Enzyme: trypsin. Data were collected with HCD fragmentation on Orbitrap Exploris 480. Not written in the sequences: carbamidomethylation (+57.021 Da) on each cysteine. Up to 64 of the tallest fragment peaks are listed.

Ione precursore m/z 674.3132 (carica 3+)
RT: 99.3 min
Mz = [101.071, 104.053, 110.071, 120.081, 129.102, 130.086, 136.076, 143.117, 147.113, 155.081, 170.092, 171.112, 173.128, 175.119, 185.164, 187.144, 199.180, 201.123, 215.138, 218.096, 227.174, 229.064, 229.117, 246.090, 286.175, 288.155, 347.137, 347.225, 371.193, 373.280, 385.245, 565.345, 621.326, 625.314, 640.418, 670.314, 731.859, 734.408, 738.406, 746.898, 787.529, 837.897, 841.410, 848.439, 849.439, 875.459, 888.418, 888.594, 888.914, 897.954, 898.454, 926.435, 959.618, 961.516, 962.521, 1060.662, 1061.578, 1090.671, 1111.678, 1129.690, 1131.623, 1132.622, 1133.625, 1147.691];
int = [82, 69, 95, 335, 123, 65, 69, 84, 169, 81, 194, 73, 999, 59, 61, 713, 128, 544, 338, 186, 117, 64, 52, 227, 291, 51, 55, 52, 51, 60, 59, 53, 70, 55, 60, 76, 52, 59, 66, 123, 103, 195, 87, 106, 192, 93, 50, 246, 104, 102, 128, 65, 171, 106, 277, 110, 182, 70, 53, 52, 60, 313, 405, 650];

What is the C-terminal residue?
K, lysine.

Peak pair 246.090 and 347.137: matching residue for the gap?
A difference of 101.047 is observed; it matches threonine (T), residue mass 101.048.

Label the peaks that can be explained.
- 101.071: Imm-Q
- 104.053: Imm-M
- 110.071: Imm-H
- 129.102: y1-18
- 130.086: y1-17
- 136.076: Imm-Y
- 147.113: y1
- 218.096: a2
- 229.064: b2-17
- 246.090: b2
- 347.137: b3
- 347.225: y3
- 625.314: y5
- 731.859: y11^2
- 738.406: y6
- 837.897: y13^2
- 875.459: y7
- 888.418: y14^2
- 888.914: y14^2 isotope

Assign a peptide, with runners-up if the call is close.
NMTPDSWQWHLYDTVK - very high, 99%
Probably co-isolated: TIAVLDLATETAK/2 at m/z 673.38, with b2 215.138, b3 286.175, b4 385.245, y8 848.439, y9 961.516, y11 1131.623